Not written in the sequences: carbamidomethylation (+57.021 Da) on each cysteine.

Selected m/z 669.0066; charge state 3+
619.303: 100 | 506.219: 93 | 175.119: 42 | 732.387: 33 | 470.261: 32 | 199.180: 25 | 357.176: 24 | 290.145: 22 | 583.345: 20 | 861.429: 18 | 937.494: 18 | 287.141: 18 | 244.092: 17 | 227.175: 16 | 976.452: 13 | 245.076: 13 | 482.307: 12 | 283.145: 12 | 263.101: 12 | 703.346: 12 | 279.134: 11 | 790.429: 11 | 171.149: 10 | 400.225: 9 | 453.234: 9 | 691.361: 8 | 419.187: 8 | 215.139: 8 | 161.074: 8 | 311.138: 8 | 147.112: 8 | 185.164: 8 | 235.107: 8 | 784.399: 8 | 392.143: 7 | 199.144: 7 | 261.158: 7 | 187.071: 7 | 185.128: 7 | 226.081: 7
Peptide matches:
1. LLNEIIADFDEIISEDR, 0.99
Modified residues: none | Calculated monoisotopic mass: 2004.0052 Da | Precursor mass error: -3.6 ppm | Protein match: Adenylate cyclase type 5 (Adcy5, P84309) | Location: 1100-1116 | Organism: Mus musculus | Measured neutral mass: 2003.998 Da | Order taken from the database: N3-E4, I6-F9
Assignments: 175.119 y1 +R | 290.145 y2 +D | 419.187 y3 +E | 506.219 y4 +S | 619.303 y5 +I | 732.387 y6 +I | 861.429 y7 +E | 976.452 y8 +D | 227.175 b2 +LL | 470.261 b4 +NE | 583.345 b5 +I | 453.234 b4-NH3 | 199.180 a2 | 185.128 internal IA | 187.071 internal AD | 226.081 internal NE-H2O | 235.107 internal DF-CO | 244.092 internal NE | 245.076 internal DE | 263.101 internal DF | 357.176 internal LNE | 392.143 internal FDE

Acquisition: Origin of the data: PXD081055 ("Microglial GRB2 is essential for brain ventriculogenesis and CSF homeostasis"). Organism of origin: Mus musculus. The study asks how loss of the adaptor protein GRB2 in microglia affects brain development and cerebrospinal fluid homeostasis. Whole brains from control (Grb2 fl/fl) mice and hydrocephalic mice with microglia-specific Grb2 deletion (Cx3cr1-Cre Grb2 fl/fl) were compared by label-free proteomics. Experimental condition: material: whole brain; genotype: wild type (Grb2 fl/fl control). Proteolysis was carried out with trypsin. The mass spectrometer used was Q Exactive Plus, with HCD as the fragmentation method.